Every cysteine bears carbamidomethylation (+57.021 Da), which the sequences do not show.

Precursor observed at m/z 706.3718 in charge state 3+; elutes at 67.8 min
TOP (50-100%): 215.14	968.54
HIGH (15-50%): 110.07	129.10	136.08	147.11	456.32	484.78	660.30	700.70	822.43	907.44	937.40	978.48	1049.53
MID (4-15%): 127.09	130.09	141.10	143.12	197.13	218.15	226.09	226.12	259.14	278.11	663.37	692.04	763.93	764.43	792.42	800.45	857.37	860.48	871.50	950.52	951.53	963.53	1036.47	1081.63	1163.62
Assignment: SK[Carbamyl]ANTDYNVLPATENPVLK, 50% / [Carbamyl]-SKANTDYNVLPATENPVLK, 35%
These differ only in where the modification sits.
From protein: Nebulin isoform X1 (NEB, A0ABM5F1Q5) | Species: Pogona vitticeps | Measured neutral mass: 2116.094 Da
Matched peaks (best match): 129.10 y1-H2O, 130.09 y1-NH3, 136.08 Imm-Y, 147.11 y1, 197.13 internal-PV, 259.14 b2, 278.11 internal-YN, 456.32 y4, 484.78 y9 2+, 660.30 b6, 700.70 parent-NH3 3+, 800.45 y7, 871.50 y8, 937.40 b8, 968.54 y9, 1036.47 b9, 1081.63 y10

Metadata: Species listed for the study: Anolis carolinensis and Pogona vitticeps. Sample conditions: material: back skin. Protein cleavage by trypsin. Instrument: Orbitrap Exploris 480; fragmentation: HCD.